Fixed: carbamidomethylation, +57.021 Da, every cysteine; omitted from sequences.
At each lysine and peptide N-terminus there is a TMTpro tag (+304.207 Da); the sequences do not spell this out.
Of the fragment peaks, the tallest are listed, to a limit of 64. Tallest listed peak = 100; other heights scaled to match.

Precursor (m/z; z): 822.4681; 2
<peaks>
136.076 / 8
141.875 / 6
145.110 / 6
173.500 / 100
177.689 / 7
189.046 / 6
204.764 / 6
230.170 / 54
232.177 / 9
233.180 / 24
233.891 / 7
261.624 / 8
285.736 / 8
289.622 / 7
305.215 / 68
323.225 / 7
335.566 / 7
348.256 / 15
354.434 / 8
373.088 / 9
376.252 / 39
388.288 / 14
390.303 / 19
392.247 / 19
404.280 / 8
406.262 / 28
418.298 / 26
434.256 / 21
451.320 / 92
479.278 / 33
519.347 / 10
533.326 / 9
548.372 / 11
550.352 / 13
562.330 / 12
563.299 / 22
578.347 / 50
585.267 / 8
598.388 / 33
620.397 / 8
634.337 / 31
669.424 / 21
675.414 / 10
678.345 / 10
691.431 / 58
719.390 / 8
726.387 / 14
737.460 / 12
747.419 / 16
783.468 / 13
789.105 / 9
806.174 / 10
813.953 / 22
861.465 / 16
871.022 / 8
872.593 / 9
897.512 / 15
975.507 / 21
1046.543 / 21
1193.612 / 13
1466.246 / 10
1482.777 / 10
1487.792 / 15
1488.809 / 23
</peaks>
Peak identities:
451.320: y1
598.388: y2
669.424: y3
783.468: y4
897.512: y5
434.256: b1
563.299: b2
634.337: b3
747.419: b4
861.465: b5
975.507: b6
1046.543: b7
1193.612: b8
406.262: a1
813.953: parent-NH3^2+
305.215: cleaved tag
Suggested sequence: EEALNNAFK, very high
Modified residues: only the fixed ones
Chemical formula: C61[13C]14H120N14[15N]4O22
Mass error: +2.5 ppm
Intensity explained: 36%

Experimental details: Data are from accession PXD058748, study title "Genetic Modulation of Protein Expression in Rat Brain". The sample was sourced from Rattus norvegicus. Conditions of this sample: material: whole brain. Cleavage enzyme: trypsin. Instrument = Orbitrap Fusion; fragmentation = HCD.